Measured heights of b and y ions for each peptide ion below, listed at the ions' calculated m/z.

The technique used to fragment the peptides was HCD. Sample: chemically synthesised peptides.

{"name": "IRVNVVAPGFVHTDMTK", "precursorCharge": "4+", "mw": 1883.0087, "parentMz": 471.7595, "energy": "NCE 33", "mzs": [147.113,242.156,248.160,270.192,291.690,341.224,366.671,369.261,378.187,379.201,416.205,483.304,489.739,494.228,518.250,566.776,582.372,595.276,602.295,681.441,732.334,752.478,831.403,978.471,1035.493,1132.546], "intensities": [192,40,101,38,36,14,54,15,143,109,28,564,37,63,169,490,1000,167,132,166,286,79,127,37,136,12], "ann": ["y1","b4++","y2","b2","b5++","b6++","y6++","b3","y10+++","y3","y7++","b4","y8++","y4","y9++","y10++","b5","y5","y11++","b6","y6","b7","y7","y8","y9","y10"]}

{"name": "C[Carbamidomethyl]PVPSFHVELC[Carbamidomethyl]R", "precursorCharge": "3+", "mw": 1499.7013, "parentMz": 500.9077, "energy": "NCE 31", "mzs": [175.119,258.091,335.150,338.676,357.159,407.205,413.189,448.234,454.212,480.740,524.256,541.244,572.782,577.276,622.316,670.843,676.345,688.312,813.404,825.371,960.472,1047.504,1144.557], "intensities": [40,48,26,3,264,190,39,90,4,102,139,10,1000,312,146,23,367,58,157,11,45,67,73], "ann": ["y1","b2","y2","y5++","b3","y6++","b7++","y3","b4","y7++","y8++","b5","y9++","y4","y10++","y11++","y5","b6","y6","b7","y7","y8","y9"]}

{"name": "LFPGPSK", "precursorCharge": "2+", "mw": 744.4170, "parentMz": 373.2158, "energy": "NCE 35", "mzs": [147.113,234.145,243.140,261.160,331.198,388.219,485.272,632.340], "intensities": [180,109,313,109,542,649,1000,60], "ann": ["y1","y2","y5++","b2","y3","y4","y5","y6"]}

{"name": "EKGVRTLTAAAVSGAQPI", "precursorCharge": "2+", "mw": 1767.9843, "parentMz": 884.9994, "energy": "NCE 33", "mzs": [132.102,229.155,258.145,315.166,357.213,414.235,428.250,478.780,514.298,549.817,570.336,572.304,599.351,642.867,671.372,671.378,671.383,706.896,770.926,784.468,885.515,956.552,1027.589,1098.615,1098.627,1197.695,1284.727,1341.749,1412.786,1540.844], "intensities": [69,1000,17,36,18,12,21,25,83,255,12,10,104,50,81,81,81,51,33,28,73,38,88,187,187,148,49,40,129,253], "ann": ["y1","y2","b2","b3","y3","b4","y4","b9++","b10++","b11++","b5","y6","b12++","b13++","y7","b14++","b6","b15++","b16++","b7","b8","b9","b10","y12","b11","b12","b13","b14","b15","b16"]}

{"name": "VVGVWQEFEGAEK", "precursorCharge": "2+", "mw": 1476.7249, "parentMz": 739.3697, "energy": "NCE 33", "mzs": [147.113,199.144,256.166,276.155,355.234,404.214,533.257,562.256,680.325,809.368,937.426,1123.505,1222.574,1279.595], "intensities": [140,534,1000,62,130,329,180,69,274,322,316,745,58,543], "ann": ["y1","b2","b3","y2","b4","y4","y5","y9++","y6","y7","y8","y9","y10","y11"]}

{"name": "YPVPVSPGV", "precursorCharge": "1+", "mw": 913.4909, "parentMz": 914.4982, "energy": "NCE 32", "mzs": [175.108,261.123,272.160,359.193,360.192,457.245,458.261,555.314,556.313,643.345,654.382,740.398,751.435,797.419], "intensities": [39,374,1000,741,378,137,11,871,174,206,51,8,39,14], "ann": ["y2","b2","y3","y4","b3","b4","y5","y6","b5","b6","y7","b7","y8","b8"]}

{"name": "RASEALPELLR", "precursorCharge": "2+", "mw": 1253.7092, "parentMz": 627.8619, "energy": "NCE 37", "mzs": [175.119,228.146,288.203,314.674,315.178,363.201,401.287,427.722,444.220,515.257,530.330,627.382,725.394,740.466,811.504,854.437,940.546,967.521,1027.578,1080.605,1098.615], "intensities": [941,20,69,33,16,61,405,19,179,228,20,1000,15,93,285,879,118,259,264,170,354], "ann": ["y1","b2","y2","b6++","b3","b7++","y3","b8++","b4","b5","y4","y5","b7","y6","y7","b8","y8","b9","y9","b10","y10"]}

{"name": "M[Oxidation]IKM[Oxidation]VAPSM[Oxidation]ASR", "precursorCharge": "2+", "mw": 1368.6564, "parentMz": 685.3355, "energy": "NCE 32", "mzs": [261.127,389.222,555.276,611.818,635.326,664.308,706.363,735.345,834.414,981.449], "intensities": [557,279,750,161,167,1000,155,801,585,698], "ann": ["b2","b3","y10++","y11++","b5","y6","b6","y7","y8","y9"]}